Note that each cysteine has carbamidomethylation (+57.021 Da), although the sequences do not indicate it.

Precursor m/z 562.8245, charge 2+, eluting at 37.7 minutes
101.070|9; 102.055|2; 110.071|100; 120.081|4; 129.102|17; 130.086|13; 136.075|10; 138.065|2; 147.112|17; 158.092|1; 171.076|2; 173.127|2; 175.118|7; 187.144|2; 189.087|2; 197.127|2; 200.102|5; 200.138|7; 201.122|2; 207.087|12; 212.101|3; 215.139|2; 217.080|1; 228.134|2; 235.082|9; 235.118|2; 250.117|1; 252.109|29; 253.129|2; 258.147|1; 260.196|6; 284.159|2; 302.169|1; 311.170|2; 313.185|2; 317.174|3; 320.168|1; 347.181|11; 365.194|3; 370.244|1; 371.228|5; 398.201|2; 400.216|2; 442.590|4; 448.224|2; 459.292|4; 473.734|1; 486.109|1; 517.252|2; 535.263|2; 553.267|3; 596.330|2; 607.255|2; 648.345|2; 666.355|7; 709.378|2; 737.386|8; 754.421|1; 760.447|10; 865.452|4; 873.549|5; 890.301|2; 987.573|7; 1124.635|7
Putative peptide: HNITSLAQLK
ID confidence: very high, 99%
Mass error: -0.5 ppm | Protein: Glycoside hydrolase family 3 N-terminal domain-containing protein (HMPREF9195_02021, A0AA87NL36) | Order not shown by the fragments: T4-S5
Peak annotations:
| m/z | ion |
|---|---|
| 147.112 | y1 |
| 260.196 | y2 |
| 459.292 | y4 |
| 760.447 | y7 |
| 873.549 | y8 |
| 987.573 | y9 |
| 252.109 | b2 |
| 365.194 | b3 |
| 553.267 | b5 |
| 666.355 | b6 |
| 737.386 | b7 |
| 865.452 | b8 |
| 129.102 | y1-H2O |
| 130.086 | y1-NH3 |
| 370.244 | y3-H2O |
| 371.228 | y3-NH3 |
| 235.082 | b2-NH3 |
| 347.181 | b3-H2O |
| 448.224 | b4-H2O |
| 535.263 | b5-H2O |
| 648.345 | b6-H2O |
| 1124.635 | parent |
| 171.076 | TS-H2O internal |
| 173.127 | SL-CO internal |
| 187.144 | IT-CO internal |
| 189.087 | TS internal |
| 197.127 | IT-H2O internal |
| 200.102 | AQ internal |
| 200.138 | NI-CO internal |
| 201.122 | SL internal |
| 215.139 | IT internal |
| 228.134 | NI internal |
| 284.159 | ITS-H2O internal |
| 302.169 | ITS internal |
| 313.185 | LAQ internal |
| 400.216 | SLAQ internal |
| 101.070 | imm(Q) |
| 110.071 | imm(H) |

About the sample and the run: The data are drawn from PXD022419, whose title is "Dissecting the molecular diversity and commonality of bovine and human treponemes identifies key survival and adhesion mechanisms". Experimental condition: material: cell pellet. Cleaved with trypsin. The peptides were measured on Q Exactive.